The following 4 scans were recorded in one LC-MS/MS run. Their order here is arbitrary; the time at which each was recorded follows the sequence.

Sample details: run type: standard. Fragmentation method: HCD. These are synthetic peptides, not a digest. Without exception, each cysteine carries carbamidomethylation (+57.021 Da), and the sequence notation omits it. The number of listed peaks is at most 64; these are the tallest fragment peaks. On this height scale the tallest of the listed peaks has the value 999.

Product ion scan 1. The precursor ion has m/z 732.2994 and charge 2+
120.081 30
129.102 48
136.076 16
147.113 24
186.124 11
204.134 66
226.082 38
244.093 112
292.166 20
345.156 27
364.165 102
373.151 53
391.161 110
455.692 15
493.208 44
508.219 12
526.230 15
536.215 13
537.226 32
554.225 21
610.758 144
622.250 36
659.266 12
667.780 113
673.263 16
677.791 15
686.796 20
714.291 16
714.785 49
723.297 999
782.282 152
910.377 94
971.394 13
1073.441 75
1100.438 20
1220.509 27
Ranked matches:
1. ENFYKCEECGK (0.99)
Annotation: 120.081 is Imm-F; 129.102 is y1-H2O; 136.076 is Imm-Y; 147.113 is y1; 186.124 is y2-H2O; 204.134 is y2; 226.082 is b2-H2O; 244.093 is b2; 292.166 is int YK; 364.165 is y3; 373.151 is b3-H2O; 391.161 is b3; 455.692 is y7(2+); 493.208 is y4; 526.230 is a4; 536.215 is b4-H2O; 537.226 is y8(2+); 554.225 is b4; 610.758 is y9(2+); 622.250 is y5; 659.266 is y10-NH3(2+); 667.780 is y10(2+); 723.297 is precursor-H2O(2+); 782.282 is y6; 910.377 is y7; 971.394 is b7; 1073.441 is y8; 1100.438 is b8; 1220.509 is y9
Recorded at 18.1 min

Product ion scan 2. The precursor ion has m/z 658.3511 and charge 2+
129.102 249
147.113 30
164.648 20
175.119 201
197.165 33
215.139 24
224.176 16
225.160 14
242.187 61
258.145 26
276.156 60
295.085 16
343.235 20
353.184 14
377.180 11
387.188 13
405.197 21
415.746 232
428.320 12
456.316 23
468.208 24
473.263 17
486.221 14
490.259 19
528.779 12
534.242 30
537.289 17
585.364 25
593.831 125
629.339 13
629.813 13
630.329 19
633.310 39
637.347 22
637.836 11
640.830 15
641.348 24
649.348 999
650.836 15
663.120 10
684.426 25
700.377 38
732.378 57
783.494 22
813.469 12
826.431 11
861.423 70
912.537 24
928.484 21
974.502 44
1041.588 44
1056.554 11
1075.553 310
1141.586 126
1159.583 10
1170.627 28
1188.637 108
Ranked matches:
1. ELQDIARLSDR (0.99)
Annotation: 175.119 is y1; 215.139 is a2; 353.184 is b3-H2O; 377.180 is y3; 415.746 is y7(2+); 468.208 is b4-H2O; 473.263 is y8(2+); 486.221 is b4; 490.259 is y4; 528.779 is y9-NH3(2+); 537.289 is y9(2+); 593.831 is y10(2+); 629.339 is y5-NH3; 649.348 is precursor-H2O(2+); 700.377 is y6-NH3; 928.484 is y8-NH3; 1056.554 is y9-NH3; 1141.586 is b10
Recorded at 31.4 min

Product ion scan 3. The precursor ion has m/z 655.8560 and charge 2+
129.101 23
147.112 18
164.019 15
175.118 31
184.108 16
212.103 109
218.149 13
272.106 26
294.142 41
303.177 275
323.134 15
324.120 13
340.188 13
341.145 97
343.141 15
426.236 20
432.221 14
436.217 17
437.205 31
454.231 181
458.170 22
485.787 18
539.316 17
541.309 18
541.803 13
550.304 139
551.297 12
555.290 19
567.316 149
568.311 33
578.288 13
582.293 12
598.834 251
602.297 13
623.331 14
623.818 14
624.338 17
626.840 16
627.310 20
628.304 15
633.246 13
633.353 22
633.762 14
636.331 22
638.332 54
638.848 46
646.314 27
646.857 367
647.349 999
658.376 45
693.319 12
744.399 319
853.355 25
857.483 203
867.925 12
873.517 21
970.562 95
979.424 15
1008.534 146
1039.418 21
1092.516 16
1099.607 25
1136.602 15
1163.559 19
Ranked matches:
1. NPELLSPKEQR (0.99)
Annotation: 175.118 is y1; 184.108 is a2; 212.103 is b2; 303.177 is y2; 323.134 is b3-H2O; 324.120 is b3-NH3; 340.188 is int PEL; 341.145 is b3; 426.236 is a4; 432.221 is y3; 436.217 is b4-H2O; 437.205 is b4-NH3; 454.231 is b4; 485.787 is y8(2+); 539.316 is a5; 550.304 is y9(2+); 567.316 is b5; 598.834 is y10(2+); 636.331 is b6-H2O; 646.857 is precursor-H2O(2+); 647.349 is precursor-NH3(2+); 744.399 is y6; 857.483 is y7; 970.562 is y8; 1008.534 is b9; 1099.607 is y9; 1136.602 is b10
Recorded at 22.1 min

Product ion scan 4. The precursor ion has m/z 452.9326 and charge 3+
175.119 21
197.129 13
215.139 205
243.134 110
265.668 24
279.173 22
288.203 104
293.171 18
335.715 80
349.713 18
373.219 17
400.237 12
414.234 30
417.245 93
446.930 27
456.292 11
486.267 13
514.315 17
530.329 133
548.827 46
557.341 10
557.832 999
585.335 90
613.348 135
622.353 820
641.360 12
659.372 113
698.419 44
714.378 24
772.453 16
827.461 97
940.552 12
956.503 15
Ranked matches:
1. LESRVLELELR (0.99)
Annotation: 175.119 is y1; 215.139 is a2; 243.134 is b2; 265.668 is y4(2+); 288.203 is y2; 293.171 is b5(2+); 349.713 is b6(2+); 414.234 is b7(2+); 417.245 is y3; 446.930 is precursor-H2O(3+); 456.292 is int SRVL; 486.267 is b4; 514.315 is y8(2+); 530.329 is y4; 548.827 is y9-H2O(2+); 557.341 is a5; 557.832 is y9(2+); 585.335 is b5; 613.348 is y10-H2O(2+); 622.353 is y10(2+); 641.360 is y5-H2O; 659.372 is y5; 698.419 is b6; 772.453 is y6; 827.461 is b7; 940.552 is b8
Recorded at 38.4 min